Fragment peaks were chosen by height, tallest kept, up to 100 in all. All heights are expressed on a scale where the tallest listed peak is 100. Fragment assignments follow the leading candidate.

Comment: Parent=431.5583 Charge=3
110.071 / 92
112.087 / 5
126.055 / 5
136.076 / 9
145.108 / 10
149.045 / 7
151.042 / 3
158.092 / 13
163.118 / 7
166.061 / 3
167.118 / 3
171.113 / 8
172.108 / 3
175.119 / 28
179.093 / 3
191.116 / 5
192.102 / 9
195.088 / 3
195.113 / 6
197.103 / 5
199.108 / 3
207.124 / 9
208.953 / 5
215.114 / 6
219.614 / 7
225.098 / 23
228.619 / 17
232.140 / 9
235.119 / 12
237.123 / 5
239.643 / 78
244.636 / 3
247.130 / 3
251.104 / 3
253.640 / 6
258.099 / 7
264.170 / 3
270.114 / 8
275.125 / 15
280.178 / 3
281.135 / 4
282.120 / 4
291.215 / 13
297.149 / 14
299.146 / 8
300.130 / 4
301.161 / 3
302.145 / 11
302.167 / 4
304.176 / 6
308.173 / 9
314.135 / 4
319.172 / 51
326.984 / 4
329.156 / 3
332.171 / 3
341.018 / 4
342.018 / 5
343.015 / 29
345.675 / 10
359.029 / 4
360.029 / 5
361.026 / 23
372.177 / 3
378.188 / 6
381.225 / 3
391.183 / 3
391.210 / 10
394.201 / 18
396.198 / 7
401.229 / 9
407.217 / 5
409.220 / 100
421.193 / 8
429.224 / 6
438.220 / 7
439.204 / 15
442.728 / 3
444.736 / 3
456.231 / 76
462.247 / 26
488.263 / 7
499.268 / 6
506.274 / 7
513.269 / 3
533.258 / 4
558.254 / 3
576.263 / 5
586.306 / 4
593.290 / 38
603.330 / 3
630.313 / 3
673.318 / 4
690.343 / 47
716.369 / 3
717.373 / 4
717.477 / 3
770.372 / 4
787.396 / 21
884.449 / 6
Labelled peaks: H immonium (110.071), R-NH3 immonium (112.087), Y immonium (136.076), intact tag (145.108), y1-NH3 (158.092), internal PP-CO (167.118), internal TP-CO (171.113), y1 (175.119), internal PP (195.113), internal HS-CO (197.103), internal TP (199.108), internal PH-CO (207.124), y2-NH3 (215.114), y4-H2O++ (219.614), internal HS (225.098), y4++ (228.619), y2 (232.140), internal PH (235.119), internal HH-CO (247.130), internal HH (275.125), a1 (280.178), internal HSG (282.120), y5++ (297.149), y3-H2O (301.161), y3-NH3 (302.145), b1 (308.173), y3 (319.172), internal PPH (332.171), y6++ (345.675), internal PHH (372.177), a2 (381.225), b2-H2O (391.210), y7++ (394.201), b2 (409.220), internal PPPH (429.224), y4-H2O (438.220), y4-NH3 (439.204), y8++ (442.728), y4 (456.231), b3-H2O (488.263), b3 (506.274), y5-NH3 (576.263), y5 (593.290), b4 (603.330), y6-NH3 (673.318), y6 (690.343), y7-NH3 (770.372), y7 (787.396), y8 (884.449)
Putative peptide: (+144.10)-YTPPPHHSGR
Reliability: 0.99
Molecular formula: C55[13C]3H85N18[15N]O15; Backbone bonds with an ion: 9 of 9; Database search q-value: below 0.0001; Protein: NADH dehydrogenase [ubiquinone] iron-sulfur protein 5 (Ndufs5, Q99LY9); Organism: Mus musculus; Order not fixed by the main ion series: none

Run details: Material from Mus musculus was analysed. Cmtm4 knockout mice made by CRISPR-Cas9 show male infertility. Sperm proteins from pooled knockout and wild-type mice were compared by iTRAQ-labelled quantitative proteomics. Experimental condition: material: sperm; itraq mix: Cmtm4 knockout and wild type. Proteins were subjected to digestion with trypsin. Tandem mass spectra were obtained on Q Exactive.